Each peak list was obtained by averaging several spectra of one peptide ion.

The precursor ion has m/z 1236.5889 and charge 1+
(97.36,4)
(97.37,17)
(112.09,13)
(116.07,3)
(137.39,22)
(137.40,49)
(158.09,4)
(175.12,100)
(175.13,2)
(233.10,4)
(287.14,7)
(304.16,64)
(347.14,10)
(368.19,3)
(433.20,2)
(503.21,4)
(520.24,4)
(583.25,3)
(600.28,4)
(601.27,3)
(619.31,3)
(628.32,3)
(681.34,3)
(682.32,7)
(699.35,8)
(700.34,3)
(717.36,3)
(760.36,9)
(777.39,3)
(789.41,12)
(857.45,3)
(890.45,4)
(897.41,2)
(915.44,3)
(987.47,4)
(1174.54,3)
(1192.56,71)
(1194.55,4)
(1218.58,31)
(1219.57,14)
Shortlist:
1. TMNLGTVSEER (0.99)
Mods: none
Elemental formula: C49H85N15O20S
Bond coverage: 7 of 10
Stretches of unproven order: T1-M2, L4-T6
Fragment ions:
ion	m/z
imm. R-NH3	112.09
y1	175.12
b2	233.10
y2	304.16
b3	347.14
y3	433.20
y4	520.24
b6-H2O	600.28
b6-NH3	601.27
y5	619.31
b7-H2O	699.35
b7-NH3	700.34
b7	717.36
y7-NH3	760.36
y8	890.45
b9-H2O	915.44
y9-NH3	987.47
parent-H2O	1218.58
parent-NH3	1219.57

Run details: The sample originates from Escherichia coli. Fragmentation: HCD.